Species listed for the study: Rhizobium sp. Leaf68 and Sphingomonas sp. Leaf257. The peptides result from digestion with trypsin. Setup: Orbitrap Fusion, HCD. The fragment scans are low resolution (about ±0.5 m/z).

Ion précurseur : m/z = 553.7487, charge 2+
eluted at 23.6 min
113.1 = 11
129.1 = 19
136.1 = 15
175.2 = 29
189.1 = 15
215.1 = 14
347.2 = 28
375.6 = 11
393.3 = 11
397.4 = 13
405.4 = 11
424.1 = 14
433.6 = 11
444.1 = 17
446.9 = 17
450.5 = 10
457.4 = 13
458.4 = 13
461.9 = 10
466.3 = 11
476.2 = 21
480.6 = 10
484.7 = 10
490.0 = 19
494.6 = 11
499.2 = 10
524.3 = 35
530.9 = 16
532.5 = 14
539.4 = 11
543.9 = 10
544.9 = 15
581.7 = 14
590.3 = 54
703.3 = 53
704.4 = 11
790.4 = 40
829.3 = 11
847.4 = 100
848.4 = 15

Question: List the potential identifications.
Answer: AGMGSLNEGDR, probability 99%

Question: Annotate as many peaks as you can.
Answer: {"b2": 129.1, "y1": 175.2, "y3": 347.2, "y4": 476.2, "y9^2": 490.0, "b6-18": 499.2, "precursor-18^2": 544.9, "y5": 590.3, "y6": 703.3, "y6 13C": 704.4, "y7": 790.4, "y8": 847.4, "y8 13C": 848.4}

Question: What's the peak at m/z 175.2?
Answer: m/z 175.2: y1, the last residue (R), charge 1+.

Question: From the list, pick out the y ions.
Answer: y1, y3, y4, y5, y6, y7, y8 and y9.